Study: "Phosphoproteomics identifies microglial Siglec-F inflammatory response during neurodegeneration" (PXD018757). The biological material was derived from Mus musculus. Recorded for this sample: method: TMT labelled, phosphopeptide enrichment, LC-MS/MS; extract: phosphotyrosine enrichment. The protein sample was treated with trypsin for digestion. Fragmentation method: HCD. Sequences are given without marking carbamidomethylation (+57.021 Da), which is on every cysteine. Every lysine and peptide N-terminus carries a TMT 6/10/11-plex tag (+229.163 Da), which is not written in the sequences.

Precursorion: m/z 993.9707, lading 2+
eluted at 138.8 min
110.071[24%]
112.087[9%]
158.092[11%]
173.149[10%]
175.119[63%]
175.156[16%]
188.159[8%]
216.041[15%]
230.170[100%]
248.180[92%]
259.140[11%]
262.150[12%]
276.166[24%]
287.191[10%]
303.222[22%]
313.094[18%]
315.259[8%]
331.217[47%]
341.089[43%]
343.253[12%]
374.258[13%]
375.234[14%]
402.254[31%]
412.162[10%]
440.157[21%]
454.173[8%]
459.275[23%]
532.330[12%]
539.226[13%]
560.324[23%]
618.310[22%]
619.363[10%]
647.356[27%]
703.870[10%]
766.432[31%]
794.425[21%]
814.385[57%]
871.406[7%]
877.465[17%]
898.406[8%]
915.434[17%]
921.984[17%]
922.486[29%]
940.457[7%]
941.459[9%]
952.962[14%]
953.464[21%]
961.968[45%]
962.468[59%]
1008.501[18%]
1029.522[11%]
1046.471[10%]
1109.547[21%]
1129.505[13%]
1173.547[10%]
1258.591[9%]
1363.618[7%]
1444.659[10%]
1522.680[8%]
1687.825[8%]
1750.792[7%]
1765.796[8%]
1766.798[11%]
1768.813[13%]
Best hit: TAGTSFM[Oxidation]MTPY[Phospho]VVTR
Match confidence: confident
Runners-up: n/a
Modifications: oxidation on M7 and phosphorylation on Y11
Calculated mass: 1985.9195 Da
Mass error: +3.7 ppm
Intensity explained: 63%
Bond coverage: 12 of 14
Measured neutral mass: 1985.927 Da
Peak labels: 112.087 imm. R-17, 158.092 y1-17, 175.119 y1, 216.041 imm. Y(ph), 230.170 intact tag, 259.140 y2-17, 276.166 y2, 303.222 a1, 331.217 b1, 374.258 a2, 375.234 y3, 402.254 b2, 440.157 internal PY[Phospho]V, 459.275 b3, 532.330 a4, 539.226 internal PY[Phospho]VV, 560.324 b4, 619.363 a5, 647.356 b5, 766.432 a6, 794.425 b6, 814.385 y6, 877.465 b7-64, 898.406 y7-17, 915.434 y7, 941.459 b7, 961.968 p-64^2, 962.468 p-64^2 13C, 1008.501 b8-64, 1046.471 y8, 1109.547 b9-64, 1129.505 y9-64, 1173.547 b9, 1363.618 y11-64